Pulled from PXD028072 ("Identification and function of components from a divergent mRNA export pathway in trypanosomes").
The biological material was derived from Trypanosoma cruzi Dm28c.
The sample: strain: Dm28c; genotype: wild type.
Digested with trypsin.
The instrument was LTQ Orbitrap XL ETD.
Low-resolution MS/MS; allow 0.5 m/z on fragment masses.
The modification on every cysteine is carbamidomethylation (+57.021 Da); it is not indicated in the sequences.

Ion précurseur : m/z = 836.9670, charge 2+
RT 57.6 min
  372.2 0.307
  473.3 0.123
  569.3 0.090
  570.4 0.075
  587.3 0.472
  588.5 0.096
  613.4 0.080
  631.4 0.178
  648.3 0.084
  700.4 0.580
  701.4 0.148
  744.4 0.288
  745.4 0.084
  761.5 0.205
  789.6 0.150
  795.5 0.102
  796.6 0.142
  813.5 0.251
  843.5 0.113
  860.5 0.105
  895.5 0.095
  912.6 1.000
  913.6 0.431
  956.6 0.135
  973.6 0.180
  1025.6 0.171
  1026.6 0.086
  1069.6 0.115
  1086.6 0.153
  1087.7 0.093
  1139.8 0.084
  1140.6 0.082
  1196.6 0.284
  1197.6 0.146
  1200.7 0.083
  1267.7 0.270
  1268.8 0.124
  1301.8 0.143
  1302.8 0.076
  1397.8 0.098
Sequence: YLEAGNIVLLNTPAGK
Posterior probability: 0.99
Modifications: none
Bond coverage: 10 of 15
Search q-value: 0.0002
Taxon: Trypanosoma cruzi
Stretches of unproven order: Y1-E3, P13-K16
Peaks accounted for: y9 at 912.6 | y7 at 700.4 | y6 at 587.3 | y9 iso1 at 913.6 | y4 at 372.2 | b7-17 at 744.4 | y12 at 1196.6 | y13 at 1267.7 | y8 at 813.5 | b7 at 761.5 | b9 at 973.6 | b6-17 at 631.4 | y10 at 1025.6 | b10 at 1086.6 | y7 iso1 at 701.4 | y12 iso1 at 1197.6 | b12 at 1301.8 | b9-17 at 956.6 | y13 iso1 at 1268.8 | y5 at 473.3 | b10-17 at 1069.6 | b8-17 at 843.5 | b8 at 860.5 | y8-18 at 795.5 | y6 iso1 at 588.5 | y9-17 at 895.5 | b10 iso1 at 1087.7 | y6-18 at 569.3 | y10 iso1 at 1026.6 | b6 at 648.3 | b7-17 iso1 at 745.4 | y11 at 1139.8 | b11 at 1200.7 | b12 iso1 at 1302.8